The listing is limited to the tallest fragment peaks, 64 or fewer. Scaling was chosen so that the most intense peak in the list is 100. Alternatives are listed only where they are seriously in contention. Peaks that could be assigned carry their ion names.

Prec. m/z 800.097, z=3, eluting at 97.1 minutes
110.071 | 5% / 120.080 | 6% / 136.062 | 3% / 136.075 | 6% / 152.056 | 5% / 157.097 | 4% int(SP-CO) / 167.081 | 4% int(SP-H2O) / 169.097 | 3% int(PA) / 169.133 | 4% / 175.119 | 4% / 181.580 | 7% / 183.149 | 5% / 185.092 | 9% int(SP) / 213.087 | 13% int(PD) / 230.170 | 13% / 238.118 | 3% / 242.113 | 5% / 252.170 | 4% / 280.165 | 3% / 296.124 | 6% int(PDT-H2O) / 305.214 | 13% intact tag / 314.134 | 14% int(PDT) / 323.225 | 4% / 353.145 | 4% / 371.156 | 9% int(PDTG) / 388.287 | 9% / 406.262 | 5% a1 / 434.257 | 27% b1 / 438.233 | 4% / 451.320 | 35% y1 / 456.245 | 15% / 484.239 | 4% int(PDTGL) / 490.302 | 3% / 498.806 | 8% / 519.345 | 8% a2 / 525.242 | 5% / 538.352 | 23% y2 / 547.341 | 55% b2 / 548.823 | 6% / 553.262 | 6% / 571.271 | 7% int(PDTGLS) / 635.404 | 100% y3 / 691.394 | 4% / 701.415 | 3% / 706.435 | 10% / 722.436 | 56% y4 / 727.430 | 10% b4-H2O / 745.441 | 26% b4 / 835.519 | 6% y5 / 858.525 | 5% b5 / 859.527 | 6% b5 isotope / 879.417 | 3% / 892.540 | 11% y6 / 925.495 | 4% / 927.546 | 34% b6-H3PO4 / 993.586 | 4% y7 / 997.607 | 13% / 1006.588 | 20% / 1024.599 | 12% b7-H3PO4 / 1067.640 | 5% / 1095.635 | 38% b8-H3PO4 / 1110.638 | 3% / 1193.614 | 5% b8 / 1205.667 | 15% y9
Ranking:
  [TMTpro]-ELPTLS[Phospho]PAPDTGLSPSK[TMTpro] (very high)
Molecular formula: C91[13C]14H175N20[15N]4O36P; Calculated mass: 2397.2690 Da; Protein: Phosphatidylinositol 4-kinase beta (Pi4kb, Q8BKC8); Location: 253-269; Taxon: Mus musculus; Precursor neutral mass: 2397.269 Da; Order not fixed by the main ion series: P3-T4, S6-A8, P9-D10

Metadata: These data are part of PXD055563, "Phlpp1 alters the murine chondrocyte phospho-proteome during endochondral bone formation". The sample originates from Mus musculus. Sample details: material: chondrocytes; extract: phosphopeptide enriched (Fe-NTA); fraction: 10. Digestion protease: trypsin. Analysis was carried out on Orbitrap Fusion Lumos.